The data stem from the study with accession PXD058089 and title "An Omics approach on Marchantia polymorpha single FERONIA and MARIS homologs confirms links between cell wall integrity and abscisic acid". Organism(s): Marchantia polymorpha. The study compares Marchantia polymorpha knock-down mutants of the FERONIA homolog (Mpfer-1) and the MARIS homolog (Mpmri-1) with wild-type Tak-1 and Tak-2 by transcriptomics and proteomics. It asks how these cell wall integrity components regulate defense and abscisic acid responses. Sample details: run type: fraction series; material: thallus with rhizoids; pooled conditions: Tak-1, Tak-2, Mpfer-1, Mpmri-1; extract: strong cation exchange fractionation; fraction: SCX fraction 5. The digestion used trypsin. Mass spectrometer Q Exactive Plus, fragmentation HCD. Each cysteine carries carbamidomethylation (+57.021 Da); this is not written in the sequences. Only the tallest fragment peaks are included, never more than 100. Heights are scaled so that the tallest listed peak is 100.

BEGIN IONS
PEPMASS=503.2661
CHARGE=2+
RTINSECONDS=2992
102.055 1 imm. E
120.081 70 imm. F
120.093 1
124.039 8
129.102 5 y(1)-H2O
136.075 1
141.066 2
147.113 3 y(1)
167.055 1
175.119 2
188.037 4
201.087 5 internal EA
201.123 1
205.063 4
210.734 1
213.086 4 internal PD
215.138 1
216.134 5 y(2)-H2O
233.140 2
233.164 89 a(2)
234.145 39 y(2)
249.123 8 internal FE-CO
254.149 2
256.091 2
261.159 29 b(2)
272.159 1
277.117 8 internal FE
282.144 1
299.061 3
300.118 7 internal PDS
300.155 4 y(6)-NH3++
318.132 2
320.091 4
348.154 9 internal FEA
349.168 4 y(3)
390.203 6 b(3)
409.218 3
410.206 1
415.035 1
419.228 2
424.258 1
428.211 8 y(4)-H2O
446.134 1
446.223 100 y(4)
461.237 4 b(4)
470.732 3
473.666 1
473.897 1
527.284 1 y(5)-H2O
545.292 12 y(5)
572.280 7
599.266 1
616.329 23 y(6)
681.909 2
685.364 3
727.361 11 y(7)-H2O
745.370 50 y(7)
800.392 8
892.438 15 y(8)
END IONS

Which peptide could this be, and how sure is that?
LFEAVPDSK
Reliability: 0.99

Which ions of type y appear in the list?
y1, y2, y3, y4, y5, y6, y7 and y8.

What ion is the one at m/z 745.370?
At m/z 745.370 the ion is y(7), which denotes the last 7 residues (EAVPDSK), charge 1+.

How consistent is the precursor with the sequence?
-0.2 ppm, based on a calculated m/z of 503.2662.